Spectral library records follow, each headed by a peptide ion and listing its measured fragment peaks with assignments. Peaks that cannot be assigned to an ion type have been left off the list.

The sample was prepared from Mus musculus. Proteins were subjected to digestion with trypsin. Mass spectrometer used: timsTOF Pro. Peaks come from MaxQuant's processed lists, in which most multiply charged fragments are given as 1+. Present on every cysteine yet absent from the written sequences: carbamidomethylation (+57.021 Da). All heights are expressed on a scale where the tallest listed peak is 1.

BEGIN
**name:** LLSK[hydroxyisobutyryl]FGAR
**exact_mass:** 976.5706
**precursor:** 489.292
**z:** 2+
286.150|0.01 <y3-NH3>
314.206|0.02 <b3>
367.201|0.03 <y6-H2O²⁺>
423.744|0.01 <y7-H2O²⁺>
450.244|0.10 <y4>
664.373|0.09 <y5>
733.395|0.02 <y6-H2O>
751.409|1.00 <y6>
846.474|0.01 <y7-H2O>
864.492|0.19 <y7>
END
Match probability: 0.90

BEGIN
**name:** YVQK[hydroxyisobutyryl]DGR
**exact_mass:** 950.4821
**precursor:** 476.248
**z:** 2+
235.143|0.06 <a2>
263.139|0.04 <b2>
467.241|0.02 <p-H2O²⁺>
543.282|0.02 <y4-H2O>
561.298|0.26 <y4>
605.328|0.02 <b4>
671.346|0.07 <y5-H2O>
672.332|0.09 <y5-NH3>
689.357|1.00 <y5>
720.353|0.03 <b5>
788.424|0.21 <y6>
951.488|0.99 <p>
END
Match probability: 0.90

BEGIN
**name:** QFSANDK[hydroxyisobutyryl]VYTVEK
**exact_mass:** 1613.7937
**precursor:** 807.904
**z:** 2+
276.133|0.01 <b2>
476.270|0.04 <y4>
548.245|0.02 <b5>
626.827|0.01 <y10²⁺>
639.330|0.08 <y5>
738.406|0.04 <y6>
860.383|0.02 <b7-NH3>
952.541|0.02 <y7>
959.446|0.03 <b8-NH3>
1067.573|0.02 <y8>
1121.510|0.01 <b9-H2O>
1139.524|0.01 <b9>
1181.605|0.03 <y9>
1252.647|0.01 <y10>
1339.664|0.03 <b11>
1614.801|1.00 <p>
END
Match probability: 0.90